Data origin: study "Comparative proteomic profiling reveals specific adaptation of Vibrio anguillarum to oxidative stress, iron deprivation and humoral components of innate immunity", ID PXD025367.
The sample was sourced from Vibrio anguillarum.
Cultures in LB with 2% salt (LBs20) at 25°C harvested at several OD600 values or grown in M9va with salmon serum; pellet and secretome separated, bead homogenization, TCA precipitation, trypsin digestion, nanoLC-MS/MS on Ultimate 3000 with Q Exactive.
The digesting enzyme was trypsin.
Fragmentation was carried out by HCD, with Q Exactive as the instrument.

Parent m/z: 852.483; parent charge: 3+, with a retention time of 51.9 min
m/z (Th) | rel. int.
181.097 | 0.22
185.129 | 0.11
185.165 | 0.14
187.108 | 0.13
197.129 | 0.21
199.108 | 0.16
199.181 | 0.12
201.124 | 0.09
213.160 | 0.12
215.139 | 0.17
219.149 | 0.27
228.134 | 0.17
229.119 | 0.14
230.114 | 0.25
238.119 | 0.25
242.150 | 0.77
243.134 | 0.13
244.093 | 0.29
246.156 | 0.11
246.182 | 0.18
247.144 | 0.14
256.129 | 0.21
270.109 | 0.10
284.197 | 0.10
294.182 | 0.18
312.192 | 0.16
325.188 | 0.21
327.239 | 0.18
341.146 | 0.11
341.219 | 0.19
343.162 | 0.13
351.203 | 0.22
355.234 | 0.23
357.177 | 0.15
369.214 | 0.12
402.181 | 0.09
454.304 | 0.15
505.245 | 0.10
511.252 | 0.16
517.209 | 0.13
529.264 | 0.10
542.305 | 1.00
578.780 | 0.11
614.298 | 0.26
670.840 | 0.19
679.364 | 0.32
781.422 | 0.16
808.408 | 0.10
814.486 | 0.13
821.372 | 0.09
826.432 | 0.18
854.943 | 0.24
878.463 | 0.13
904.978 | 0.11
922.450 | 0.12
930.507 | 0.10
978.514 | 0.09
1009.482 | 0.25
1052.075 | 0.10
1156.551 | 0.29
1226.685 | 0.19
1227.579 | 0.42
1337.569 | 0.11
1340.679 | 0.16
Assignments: 246.182 [y2 +VK], 814.486 [y7], 1226.685 [y11], 781.422 [y14^2+ +PTH], 930.507 [y17^2+ +ANL], 242.150 [b3 +AGL], 355.234 [b4 +L], 454.304 [b5 +V], 327.239 [a4]
Assignment: AGLLVELANLPTHPESVPINMLVK
Reliability: good, 90%
Modifications: none
Formula: C116H195N29O33S
Calculated mass: 2554.4193 Da
Intensity explained: 17%
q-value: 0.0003
From protein: Biotin synthase (bioB, A0ABR9Z0E3)
Position in protein: 203-226
Measured neutral mass: 2554.427 Da